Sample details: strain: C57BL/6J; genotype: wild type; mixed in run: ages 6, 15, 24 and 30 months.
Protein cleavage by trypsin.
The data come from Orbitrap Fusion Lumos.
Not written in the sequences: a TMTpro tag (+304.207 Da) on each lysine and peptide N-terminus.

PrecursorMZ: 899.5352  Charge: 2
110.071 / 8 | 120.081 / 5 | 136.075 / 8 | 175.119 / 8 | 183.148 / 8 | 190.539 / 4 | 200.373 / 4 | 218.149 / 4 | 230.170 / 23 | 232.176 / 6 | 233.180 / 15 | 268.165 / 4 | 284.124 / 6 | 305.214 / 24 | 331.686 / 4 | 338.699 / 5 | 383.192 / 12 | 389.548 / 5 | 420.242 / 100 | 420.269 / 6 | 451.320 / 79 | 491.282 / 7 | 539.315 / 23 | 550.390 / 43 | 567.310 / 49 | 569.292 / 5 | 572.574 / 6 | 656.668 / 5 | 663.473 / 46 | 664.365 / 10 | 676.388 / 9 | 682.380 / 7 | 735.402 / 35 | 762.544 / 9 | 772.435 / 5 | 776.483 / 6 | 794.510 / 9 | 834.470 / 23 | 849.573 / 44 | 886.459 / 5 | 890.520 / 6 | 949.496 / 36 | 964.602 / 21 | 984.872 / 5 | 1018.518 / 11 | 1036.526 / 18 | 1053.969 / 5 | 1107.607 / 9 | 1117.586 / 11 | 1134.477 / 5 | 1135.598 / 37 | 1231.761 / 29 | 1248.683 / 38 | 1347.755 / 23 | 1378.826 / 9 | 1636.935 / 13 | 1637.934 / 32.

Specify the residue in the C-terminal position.
Lysine, K.

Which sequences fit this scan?
DFPAVDSVLVK
Confidence in the match: confident, 99%
Also possible: none in contention

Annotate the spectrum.
451.320	y1
550.390	y2
663.473	y3
762.544	y4
849.573	y5
964.602	y6
1231.761	y9
1378.826	y10
420.242	b1
567.310	b2
664.365	b3
735.402	b4
834.470	b5
949.496	b6
1036.526	b7
1135.598	b8
1248.683	b9
1347.755	b10
1018.518	b7-H2O
1117.586	b8-H2O
539.315	a2
1107.607	a8
268.165	int. PAV
383.192	int. PAVD
569.292	int. PAVDSV
120.081	imm(F)
305.214	cleaved tag

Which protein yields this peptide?
E3 ubiquitin-protein ligase HECTD3 (Hectd3, Q3U487), residues 637 to 647.

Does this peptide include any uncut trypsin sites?
None.

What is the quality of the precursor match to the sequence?
The m/z calculates to 899.5339, so the error is +1.4 ppm.

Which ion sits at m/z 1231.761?
The signal at m/z 1231.761 is annotated y9: the last 9 residues (PAVDSVLVK), charge 1+.